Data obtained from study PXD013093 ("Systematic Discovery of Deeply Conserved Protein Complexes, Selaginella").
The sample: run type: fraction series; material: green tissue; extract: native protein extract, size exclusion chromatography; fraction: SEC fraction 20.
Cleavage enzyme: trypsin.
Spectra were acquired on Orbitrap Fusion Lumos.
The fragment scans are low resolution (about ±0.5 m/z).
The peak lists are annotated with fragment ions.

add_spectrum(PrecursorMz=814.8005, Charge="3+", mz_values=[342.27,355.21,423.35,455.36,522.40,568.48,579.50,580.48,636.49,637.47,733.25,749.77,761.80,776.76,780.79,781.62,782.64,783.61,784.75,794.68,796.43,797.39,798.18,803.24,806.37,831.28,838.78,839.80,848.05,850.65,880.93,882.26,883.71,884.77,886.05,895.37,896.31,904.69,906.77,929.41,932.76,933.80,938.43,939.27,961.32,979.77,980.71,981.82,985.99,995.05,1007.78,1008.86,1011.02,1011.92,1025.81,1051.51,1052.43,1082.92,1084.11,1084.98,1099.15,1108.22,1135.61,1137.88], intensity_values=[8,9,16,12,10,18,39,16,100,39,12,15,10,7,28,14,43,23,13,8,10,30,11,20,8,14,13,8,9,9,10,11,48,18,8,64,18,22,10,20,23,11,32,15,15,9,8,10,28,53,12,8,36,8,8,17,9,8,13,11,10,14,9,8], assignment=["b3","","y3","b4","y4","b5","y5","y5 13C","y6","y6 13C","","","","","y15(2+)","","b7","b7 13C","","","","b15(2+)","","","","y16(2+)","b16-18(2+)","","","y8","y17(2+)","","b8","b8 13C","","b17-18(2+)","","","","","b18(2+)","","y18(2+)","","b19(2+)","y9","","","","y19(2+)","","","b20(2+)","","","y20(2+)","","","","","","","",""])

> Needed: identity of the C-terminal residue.
Arginine, symbol R.

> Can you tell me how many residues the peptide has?
Peptide length = 23 residues.

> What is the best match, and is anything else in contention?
{"DILLLDVTPLSLGIETLGGVFTR": "very strong"}

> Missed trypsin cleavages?
Zero missed sites.

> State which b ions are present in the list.
b3, b4, b5, b7, b8, b15, b18, b19 and b20.

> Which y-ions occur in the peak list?
y3, y4, y5, y6, y8, y9, y15, y16, y17, y18, y19 and y20.